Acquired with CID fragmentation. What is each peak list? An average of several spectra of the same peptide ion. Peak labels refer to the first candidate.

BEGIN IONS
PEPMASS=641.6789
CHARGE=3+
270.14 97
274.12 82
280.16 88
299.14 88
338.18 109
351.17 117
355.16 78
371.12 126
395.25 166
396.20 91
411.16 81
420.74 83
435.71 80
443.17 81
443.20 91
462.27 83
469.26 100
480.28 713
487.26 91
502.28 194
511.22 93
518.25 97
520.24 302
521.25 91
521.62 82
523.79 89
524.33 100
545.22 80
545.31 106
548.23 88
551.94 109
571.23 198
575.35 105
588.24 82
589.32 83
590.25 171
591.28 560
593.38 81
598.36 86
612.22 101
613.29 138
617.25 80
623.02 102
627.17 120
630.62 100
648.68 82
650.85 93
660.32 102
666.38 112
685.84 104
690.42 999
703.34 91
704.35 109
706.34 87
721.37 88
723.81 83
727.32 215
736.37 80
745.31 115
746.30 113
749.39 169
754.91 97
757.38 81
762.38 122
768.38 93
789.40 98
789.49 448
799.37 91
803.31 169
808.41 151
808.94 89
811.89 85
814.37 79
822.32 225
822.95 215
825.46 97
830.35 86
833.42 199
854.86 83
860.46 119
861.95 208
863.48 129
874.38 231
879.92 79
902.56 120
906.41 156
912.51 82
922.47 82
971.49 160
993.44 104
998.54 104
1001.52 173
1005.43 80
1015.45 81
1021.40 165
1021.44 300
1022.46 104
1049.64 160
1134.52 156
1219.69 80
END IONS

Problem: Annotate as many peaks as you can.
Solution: [(480.28, "y4"), (593.38, "y5"), (690.42, "y6"), (789.49, "y7"), (395.25, "y7++"), (902.56, "y8"), (1049.64, "y9"), (833.42, "y15++"), (861.95, "y16++"), (745.31, "b8"), (874.38, "b9"), (1021.44, "b10"), (1134.52, "b11"), (462.27, "y4-H2O"), (355.16, "b4-H2O"), (571.23, "b6-H2O"), (727.32, "b8-H2O"), (879.92, "b17-H2O++"), (993.44, "a10"), (1022.46, "b10 13C")]

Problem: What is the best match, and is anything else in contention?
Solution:
  SIGDTDVGEFIVPIPHVK 0.99

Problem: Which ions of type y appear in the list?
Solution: y4, y5, y6, y7, y8, y9, y15 and y16.